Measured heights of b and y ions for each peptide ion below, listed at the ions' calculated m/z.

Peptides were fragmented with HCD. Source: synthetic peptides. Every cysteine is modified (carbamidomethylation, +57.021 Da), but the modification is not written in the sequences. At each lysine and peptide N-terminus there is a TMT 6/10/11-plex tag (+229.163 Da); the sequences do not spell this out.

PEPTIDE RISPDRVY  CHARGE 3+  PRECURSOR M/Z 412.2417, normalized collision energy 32
```
182.081/25 [y1+]
193.639/19 [b1++]
250.181/5 [b2++]
281.150/4 [y2+]
293.697/10 [b3++]
325.169/11 [y5++]
386.271/5 [b1+]
399.737/71 [b5++]
437.251/33 [y3+]
477.788/3 [b6++]
552.278/25 [y4+]
649.330/100 [y5+]
736.362/25 [y6+]
798.467/5 [b5+]
849.446/14 [y7+]
```

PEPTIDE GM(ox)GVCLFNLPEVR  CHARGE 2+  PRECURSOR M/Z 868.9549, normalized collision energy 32
```
175.119/52 [y1+]
274.187/100 [y2+]
287.192/18 [b1+]
403.230/2 [y3+]
434.227/8 [b2+]
491.249/4 [b3+]
500.283/42 [y4+]
590.317/13 [b4+]
613.367/13 [y5+]
727.410/12 [y6+]
750.348/9 [b5+]
863.432/12 [b6+]
874.478/15 [y7+]
987.562/10 [y8+]
1010.500/6 [b7+]
1124.543/14 [b8+]
1147.593/20 [y9+]
1237.627/14 [b9+]
1246.661/4 [y10+]
1303.683/19 [y11+]
1450.718/1 [y12+]
1463.722/8 [b11+]
1562.791/3 [b12+]
```

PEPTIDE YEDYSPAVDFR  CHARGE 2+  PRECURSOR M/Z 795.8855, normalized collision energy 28
```
175.119/5 [y1+]
322.187/100 [y2+]
393.234/6 [b1+]
437.214/2 [y3+]
522.276/5 [b2+]
637.303/25 [b3+]
704.373/3 [y6+]
791.405/2 [y7+]
800.366/6 [b4+]
887.398/14 [b5+]
954.468/16 [y8+]
1055.488/4 [b7+]
1069.495/3 [y9+]
1154.557/4 [b8+]
1198.537/4 [y10+]
1269.584/46 [b9+]
1416.652/2 [b10+]
```

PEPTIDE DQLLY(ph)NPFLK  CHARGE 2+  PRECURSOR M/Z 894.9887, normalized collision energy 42
```
345.197/91 [b1+]
376.276/93 [y1+]
473.256/100 [b2+]
489.360/41 [y2+]
586.340/80 [b3+]
636.428/14 [y3+]
699.424/57 [b4+]
733.481/65 [y4+]
847.524/11 [y5+]
942.453/18 [b5+]
1056.496/23 [b6+]
1090.554/6 [y6+]
1316.722/3 [y8+]
```

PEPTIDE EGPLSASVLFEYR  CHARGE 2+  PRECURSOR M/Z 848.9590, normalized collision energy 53
```
175.119/100 [y1+]
338.182/73 [y2+]
359.213/93 [b1+]
416.234/91 [b2+]
467.225/4 [y3+]
513.287/20 [b3+]
614.293/3 [y4+]
626.371/49 [b4+]
713.403/43 [b5+]
727.377/2 [y5+]
784.440/23 [b6+]
871.472/25 [b7+]
970.541/2 [b8+]
```

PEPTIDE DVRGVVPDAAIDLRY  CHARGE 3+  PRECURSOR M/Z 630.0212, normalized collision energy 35
```
182.081/2 [y1+]
300.687/8 [b3++]
329.198/6 [b4++]
338.182/3 [y2+]
345.197/29 [b1+]
378.732/13 [b5++]
428.266/16 [b6++]
444.266/2 [b2+]
451.266/100 [y3+]
476.793/3 [b7++]
517.269/3 [y9++]
534.306/56 [b8++]
566.293/3 [y4+]
569.825/15 [b9++]
600.367/2 [b3+]
605.343/22 [b10++]
661.885/5 [b11++]
679.377/2 [y5+]
719.399/48 [b12++]
750.414/2 [y6+]
756.457/2 [b5+]
772.433/8 [y14++]
821.452/9 [y7+]
855.525/3 [b6+]
936.479/2 [y8+]
1033.531/5 [y9+]
```

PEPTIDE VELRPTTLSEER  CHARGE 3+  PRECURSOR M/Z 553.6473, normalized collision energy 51
```
175.119/100 [y1+]
304.162/54 [y2+]
329.239/52 [b1+]
364.237/4 [b4++]
433.204/3 [y3+]
458.281/92 [b2+]
513.811/2 [b7++]
520.236/12 [y4+]
571.365/19 [b3+]
633.320/9 [y5+]
727.466/1 [b4+]
734.368/10 [y6+]
835.416/9 [y7+]
932.468/15 [y8+]
```

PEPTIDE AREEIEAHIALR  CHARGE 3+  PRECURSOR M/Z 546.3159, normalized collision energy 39
```
175.119/100 [y1+]
229.158/10 [b2++]
288.203/33 [y2+]
293.679/4 [b3++]
301.207/10 [b1+]
305.195/13 [y5++]
358.200/30 [b4++]
359.240/29 [y3+]
414.742/5 [b5++]
457.308/3 [b2+]
472.324/42 [y4+]
479.264/55 [b6++]
514.782/46 [b7++]
583.312/47 [b8++]
609.383/18 [y5+]
639.854/5 [b9++]
675.372/8 [b10++]
680.420/22 [y6+]
715.394/10 [b4+]
731.914/7 [b11++]
809.463/16 [y7+]
828.478/3 [b5+]
922.547/11 [y8+]
957.520/32 [b6+]
1028.557/34 [b7+]
1051.589/6 [y9+]
1165.616/4 [b8+]
1180.632/6 [y10+]
```

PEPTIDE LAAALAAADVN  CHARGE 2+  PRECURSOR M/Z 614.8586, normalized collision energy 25
```
133.061/31 [y1+]
232.129/33 [y2+]
343.254/5 [b1+]
347.156/5 [y3+]
414.291/5 [b2+]
418.193/8 [y4+]
485.328/8 [b3+]
489.230/5 [y5+]
556.366/31 [b4+]
560.267/3 [y6+]
669.450/77 [b5+]
740.487/95 [b6+]
811.524/33 [b7+]
882.561/21 [b8+]
997.588/100 [b9+]
1096.656/5 [b10+]
```